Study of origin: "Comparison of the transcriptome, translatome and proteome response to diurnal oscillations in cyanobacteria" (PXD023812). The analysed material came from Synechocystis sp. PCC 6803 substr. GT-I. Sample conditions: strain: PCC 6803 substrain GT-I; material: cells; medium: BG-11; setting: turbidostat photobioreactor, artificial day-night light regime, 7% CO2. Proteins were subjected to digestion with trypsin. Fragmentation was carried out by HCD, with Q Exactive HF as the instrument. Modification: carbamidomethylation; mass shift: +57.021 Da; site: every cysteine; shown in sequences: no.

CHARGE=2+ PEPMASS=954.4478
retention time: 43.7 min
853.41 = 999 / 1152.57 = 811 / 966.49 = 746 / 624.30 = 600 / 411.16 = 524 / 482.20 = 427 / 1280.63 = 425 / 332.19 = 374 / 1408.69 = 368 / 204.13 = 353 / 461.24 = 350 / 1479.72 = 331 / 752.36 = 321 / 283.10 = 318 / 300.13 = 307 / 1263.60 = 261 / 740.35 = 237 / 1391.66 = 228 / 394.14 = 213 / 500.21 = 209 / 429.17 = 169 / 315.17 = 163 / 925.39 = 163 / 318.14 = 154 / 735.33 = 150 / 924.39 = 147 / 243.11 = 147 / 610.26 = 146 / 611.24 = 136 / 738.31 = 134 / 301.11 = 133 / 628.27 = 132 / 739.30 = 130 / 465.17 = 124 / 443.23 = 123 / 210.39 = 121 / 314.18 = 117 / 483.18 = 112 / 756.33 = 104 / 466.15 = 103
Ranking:
1. EGNQAQQWLTQYEQGK (99%)
Monoisotopic mass: 1906.8810 Da
Share of listed intensity explained: 91%
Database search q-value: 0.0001
From protein: Slr0990 protein (slr0990, P74515)
Residues: 335-350
Neutral mass: 1906.881 Da
Ion assignments: y2+ = 204.13, int NQ = 243.11, b3-H2O+ = 283.10, int GNQ = 300.13, b3+ = 301.11, y3-H2O+ = 314.18, y3-NH3+ = 315.17, y3+ = 332.19, b4-H2O+ = 411.16, b4+ = 429.17, y4-H2O+ = 443.23, y4+ = 461.24, b5-H2O+ = 482.20, b5-NH3+ = 483.18, b5+ = 500.21, b6-H2O+ = 610.26, b6-NH3+ = 611.24, y5+ = 624.30, b6+ = 628.27, y6-NH3+ = 735.33, b7-H2O+ = 738.31, b7-NH3+ = 739.30, y6+ = 752.36, b7+ = 756.33, y7+ = 853.41, b8-H2O+ = 924.39, b8-NH3+ = 925.39, y8+ = 966.49, y9+ = 1152.57, y10-NH3+ = 1263.60, y10+ = 1280.63, y11-NH3+ = 1391.66, y11+ = 1408.69, y12+ = 1479.72